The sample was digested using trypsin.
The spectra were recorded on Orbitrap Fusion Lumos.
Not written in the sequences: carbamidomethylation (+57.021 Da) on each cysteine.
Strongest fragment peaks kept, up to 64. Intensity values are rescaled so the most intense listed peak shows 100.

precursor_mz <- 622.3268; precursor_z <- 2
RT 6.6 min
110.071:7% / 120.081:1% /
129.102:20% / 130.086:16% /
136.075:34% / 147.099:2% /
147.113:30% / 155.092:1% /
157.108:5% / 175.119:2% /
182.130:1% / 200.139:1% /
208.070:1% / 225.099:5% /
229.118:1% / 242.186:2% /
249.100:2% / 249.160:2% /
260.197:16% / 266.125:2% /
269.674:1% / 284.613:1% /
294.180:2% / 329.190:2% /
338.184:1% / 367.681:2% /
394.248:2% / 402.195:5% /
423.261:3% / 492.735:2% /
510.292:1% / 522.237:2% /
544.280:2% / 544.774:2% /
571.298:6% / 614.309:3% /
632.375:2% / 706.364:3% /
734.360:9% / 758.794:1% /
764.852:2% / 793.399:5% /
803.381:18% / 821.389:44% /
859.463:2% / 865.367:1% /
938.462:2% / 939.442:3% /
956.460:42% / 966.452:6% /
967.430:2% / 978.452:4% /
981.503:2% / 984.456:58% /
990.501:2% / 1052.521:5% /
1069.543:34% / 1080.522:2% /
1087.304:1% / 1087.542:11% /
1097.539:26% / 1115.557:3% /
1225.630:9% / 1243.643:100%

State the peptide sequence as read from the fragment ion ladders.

Precursor neutral mass is 1242.639 Da (m/z 622.3268, charge state 2+).

y ladder from the C-terminus, baseline water + proton = 19.018:
y1 147.113: +128.095 = K
y2 260.197: +113.084 = L/I
y3 423.261: +163.064 = Y
y4 510.292: +87.031 = S
y? 990.501: +480.209 = unidentified residues
y? 1087.542: +97.041 = P
Difference between MH+ and the last y ion: 156.10 = R

Beginning at a proton (1.007), read the b ions from the N-terminus:
b? 571.298: +570.291 = unidentified residues
b? 734.360: +163.062 = Y
b? 821.389: +87.029 = S
b? 984.456: +163.067 = Y
b? 1097.539: +113.083 = L/I
The whole peptide (MH+ - H2O) lies 128.10 above the last b ion, matching K

The complement of y 990.501 lies 317.15 from b 571.298: unidentified residues

What the steps support is RP{317.15}YSYLK; they leave the rest open. L is written for L/I.

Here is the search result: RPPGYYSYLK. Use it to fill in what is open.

317.15 = PGY (calculated 317.138)
The peptide's calculated mass is 1242.640 Da.

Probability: 0.99
Interpreted peaks:
129.102  y1-H2O
130.086  y1-NH3
136.075  immonium Y
147.113  y1
242.186  y2-H2O
260.197  y2
367.681  b6 2+
402.195  b7-H2O 2+
423.261  y3
492.735  b8 2+
510.292  y4
544.280  y9 2+
571.298  b5
706.364  a6
734.360  b6
793.399  a7
803.381  b7-H2O
821.389  b7
956.460  a8
966.452  b8-H2O
967.430  b8-NH3
984.456  b8
990.501  y8
1069.543  y9-H2O
1080.522  b9-NH3
1087.542  y9
1097.539  b9
1243.643  precursor